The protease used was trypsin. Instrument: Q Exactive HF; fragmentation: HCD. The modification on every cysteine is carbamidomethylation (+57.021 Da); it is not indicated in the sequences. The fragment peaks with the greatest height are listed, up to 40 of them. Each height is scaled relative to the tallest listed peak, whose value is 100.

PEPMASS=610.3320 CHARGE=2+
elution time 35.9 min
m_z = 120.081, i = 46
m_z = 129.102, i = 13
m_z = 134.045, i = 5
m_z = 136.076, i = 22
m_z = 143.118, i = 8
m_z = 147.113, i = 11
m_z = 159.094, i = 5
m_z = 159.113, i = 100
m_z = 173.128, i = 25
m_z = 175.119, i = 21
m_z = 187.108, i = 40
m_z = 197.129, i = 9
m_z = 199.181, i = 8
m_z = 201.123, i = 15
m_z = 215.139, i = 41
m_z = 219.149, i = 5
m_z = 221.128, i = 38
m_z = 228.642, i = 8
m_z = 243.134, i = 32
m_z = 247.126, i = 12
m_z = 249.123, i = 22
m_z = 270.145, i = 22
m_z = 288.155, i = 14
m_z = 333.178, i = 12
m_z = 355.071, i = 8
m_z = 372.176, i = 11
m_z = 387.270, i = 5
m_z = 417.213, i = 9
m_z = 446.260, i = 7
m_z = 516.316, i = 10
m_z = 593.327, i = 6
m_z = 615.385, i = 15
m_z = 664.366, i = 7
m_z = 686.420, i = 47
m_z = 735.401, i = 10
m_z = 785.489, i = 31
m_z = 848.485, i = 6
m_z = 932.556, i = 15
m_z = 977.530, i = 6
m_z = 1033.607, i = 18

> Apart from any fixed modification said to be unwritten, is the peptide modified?
None.

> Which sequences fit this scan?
{"LEELAAFIGEK": "99%"}

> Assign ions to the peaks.
y1+ 147.113 | y3+ 333.178 | y4+ 446.260 | y5+ 593.327 | y6+ 664.366 | y7+ 735.401 | y8+ 848.485 | y9+ 977.530 | b2+ 243.134 | b3+ 372.176 | y1-H2O+ 129.102 | a2+ 215.139 | imm(F) 120.081

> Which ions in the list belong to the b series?
b2 and b3.

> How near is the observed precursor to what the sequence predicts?
The expected m/z is 610.3321, making the error -0.1 ppm.